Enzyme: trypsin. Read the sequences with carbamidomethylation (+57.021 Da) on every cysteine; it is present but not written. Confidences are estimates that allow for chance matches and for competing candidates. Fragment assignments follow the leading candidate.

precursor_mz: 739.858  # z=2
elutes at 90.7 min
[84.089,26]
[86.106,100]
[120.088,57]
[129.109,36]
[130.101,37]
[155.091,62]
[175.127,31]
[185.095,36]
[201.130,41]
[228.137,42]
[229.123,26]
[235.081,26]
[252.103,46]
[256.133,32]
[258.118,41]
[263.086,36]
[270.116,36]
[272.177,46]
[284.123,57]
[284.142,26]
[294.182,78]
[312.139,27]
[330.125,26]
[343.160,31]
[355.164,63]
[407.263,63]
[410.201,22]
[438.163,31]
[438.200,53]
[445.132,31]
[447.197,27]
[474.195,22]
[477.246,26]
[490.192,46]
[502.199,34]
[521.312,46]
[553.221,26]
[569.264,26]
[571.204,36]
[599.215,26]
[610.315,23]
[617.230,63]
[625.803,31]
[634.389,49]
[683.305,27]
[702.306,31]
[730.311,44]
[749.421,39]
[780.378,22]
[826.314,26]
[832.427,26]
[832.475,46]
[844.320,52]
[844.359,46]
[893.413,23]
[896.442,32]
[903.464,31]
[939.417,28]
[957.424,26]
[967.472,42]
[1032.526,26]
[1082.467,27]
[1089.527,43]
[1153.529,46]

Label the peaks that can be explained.
- 201.13: a2
- 229.12: b2
- 284.12: int(PGE)
- 294.18: y2
- 343.16: int(DIN)
- 355.16: int(PGEA)
- 407.26: y3
- 490.19: int(M[Oxidation]DIN)
- 502.20: int(PGEAM[Oxidation])
- 521.31: y4
- 625.80: y11++
- 634.39: y5
- 683.31: y12++
- 702.31: a7
- 730.31: b7
- 749.42: y6
- 896.44: y7
- 967.47: y8
- 1032.53: y9-CH4SO
- 1153.53: y10

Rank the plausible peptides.
* IDPGEAM[Oxidation]DINLFK	very strong